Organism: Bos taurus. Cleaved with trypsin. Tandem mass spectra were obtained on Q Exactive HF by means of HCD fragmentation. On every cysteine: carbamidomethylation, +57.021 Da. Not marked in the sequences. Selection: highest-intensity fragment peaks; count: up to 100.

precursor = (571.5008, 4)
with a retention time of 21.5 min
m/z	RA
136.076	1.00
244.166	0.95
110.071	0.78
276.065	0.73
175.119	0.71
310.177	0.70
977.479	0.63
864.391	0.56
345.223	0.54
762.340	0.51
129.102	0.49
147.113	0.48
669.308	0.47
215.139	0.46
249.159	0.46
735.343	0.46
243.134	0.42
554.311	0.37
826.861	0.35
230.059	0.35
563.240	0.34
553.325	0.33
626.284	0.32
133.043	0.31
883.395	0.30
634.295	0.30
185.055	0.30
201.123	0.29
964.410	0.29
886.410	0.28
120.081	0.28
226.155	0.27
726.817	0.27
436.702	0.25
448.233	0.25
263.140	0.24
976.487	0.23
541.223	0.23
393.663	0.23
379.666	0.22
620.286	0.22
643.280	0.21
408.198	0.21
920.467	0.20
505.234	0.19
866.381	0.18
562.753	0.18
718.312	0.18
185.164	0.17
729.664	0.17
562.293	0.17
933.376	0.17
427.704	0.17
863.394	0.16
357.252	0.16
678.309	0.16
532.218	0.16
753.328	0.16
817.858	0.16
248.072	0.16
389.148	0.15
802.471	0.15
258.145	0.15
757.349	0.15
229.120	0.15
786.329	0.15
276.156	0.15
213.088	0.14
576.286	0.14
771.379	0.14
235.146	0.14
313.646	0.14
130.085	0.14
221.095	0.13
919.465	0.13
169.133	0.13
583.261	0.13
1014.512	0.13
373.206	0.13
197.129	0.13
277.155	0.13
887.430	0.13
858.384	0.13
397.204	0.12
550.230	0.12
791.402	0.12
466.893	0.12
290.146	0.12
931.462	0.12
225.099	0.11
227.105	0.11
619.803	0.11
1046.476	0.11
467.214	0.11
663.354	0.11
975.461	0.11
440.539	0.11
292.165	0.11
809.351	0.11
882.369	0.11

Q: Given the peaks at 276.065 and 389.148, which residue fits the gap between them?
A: A difference of 113.083 is observed; it matches leucine or isoleucine (L/I), residue mass 113.084.

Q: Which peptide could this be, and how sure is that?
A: CDLELEAN[Deamidated]GRDHHTADLCR
Estimated confidence: 98%

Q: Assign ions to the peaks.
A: 110.071 [imm(H)]; 133.043 [a1]; 175.119 [y1]; 248.072 [a2]; 276.065 [b2]; 389.148 [b3]; 427.704 [y7-H2O++]; 436.702 [y7++]; 448.233 [y3]; 505.234 [y8++]; 562.753 [y9++]; 634.295 [y5]; 669.308 [y11++]; 718.312 [y6-NH3]; 726.817 [y12++]; 735.343 [y6]; 753.328 [y13-H2O++]; 762.340 [y13++]; 817.858 [y14-H2O++]; 826.861 [y14++]; 883.395 [y15++]

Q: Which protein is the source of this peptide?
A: Protein-glutamine gamma-glutamyltransferase 2 (TGM2, P51176), residues 10 to 28.

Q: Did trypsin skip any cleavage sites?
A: 1, located after R10.

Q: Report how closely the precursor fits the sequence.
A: The calculated value is m/z 571.5024, and the resulting error is -2.8 ppm.